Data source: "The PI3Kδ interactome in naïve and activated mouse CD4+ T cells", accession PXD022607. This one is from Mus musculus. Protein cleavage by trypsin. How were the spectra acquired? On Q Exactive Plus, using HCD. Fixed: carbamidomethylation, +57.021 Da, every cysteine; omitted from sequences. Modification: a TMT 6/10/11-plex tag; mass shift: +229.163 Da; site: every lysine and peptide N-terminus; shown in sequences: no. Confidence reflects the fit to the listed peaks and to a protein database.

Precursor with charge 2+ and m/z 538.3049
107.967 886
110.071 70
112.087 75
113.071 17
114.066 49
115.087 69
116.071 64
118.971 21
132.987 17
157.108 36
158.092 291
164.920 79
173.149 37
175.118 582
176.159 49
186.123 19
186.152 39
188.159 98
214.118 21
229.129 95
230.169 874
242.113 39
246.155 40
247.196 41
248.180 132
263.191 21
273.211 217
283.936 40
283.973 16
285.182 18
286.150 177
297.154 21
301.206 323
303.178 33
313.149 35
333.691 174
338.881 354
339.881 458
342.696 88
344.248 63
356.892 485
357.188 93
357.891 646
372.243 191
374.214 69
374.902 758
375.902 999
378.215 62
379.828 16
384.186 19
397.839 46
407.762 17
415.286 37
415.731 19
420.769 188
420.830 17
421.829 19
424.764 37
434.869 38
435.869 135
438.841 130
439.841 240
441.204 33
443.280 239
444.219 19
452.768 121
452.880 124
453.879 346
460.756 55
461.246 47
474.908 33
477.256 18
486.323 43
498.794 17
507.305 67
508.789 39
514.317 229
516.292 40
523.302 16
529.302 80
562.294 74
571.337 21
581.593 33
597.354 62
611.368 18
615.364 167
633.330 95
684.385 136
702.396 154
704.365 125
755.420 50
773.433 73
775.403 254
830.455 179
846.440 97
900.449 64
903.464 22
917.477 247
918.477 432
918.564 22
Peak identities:
imm R-17: 112.087
y1-18: 157.108
y1-17: 158.092
y1: 175.118
int(AAA): 214.118
y2-17: 229.129
whole tag: 230.169
y2: 246.155
a1: 273.211
y3-17: 286.150
b1: 301.206
y3: 303.178
a2: 344.248
y4-17: 357.188
b2: 372.243
y4: 374.214
a3: 415.286
b3: 443.280
y5-17: 444.219
y5: 461.246
a4: 486.323
b4: 514.317
precursor-18^2: 529.302
y6: 562.294
b5-18: 597.354
b5: 615.364
y7: 633.330
b6-18: 684.385
b6: 702.396
y8: 704.365
b7-18: 755.420
b7: 773.433
y9: 775.403
b8: 830.455
Possible sequences:
1) AAAATSAGAR, probability 0.99
Modifications: only the fixed ones
Formula: C41[13C]4H79N14[15N]O15
Monoisotopic mass: 1074.5985 Da
Bond coverage: 9 of 9
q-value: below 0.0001
Precursor neutral mass: 1074.595 Da
Order taken from the database: none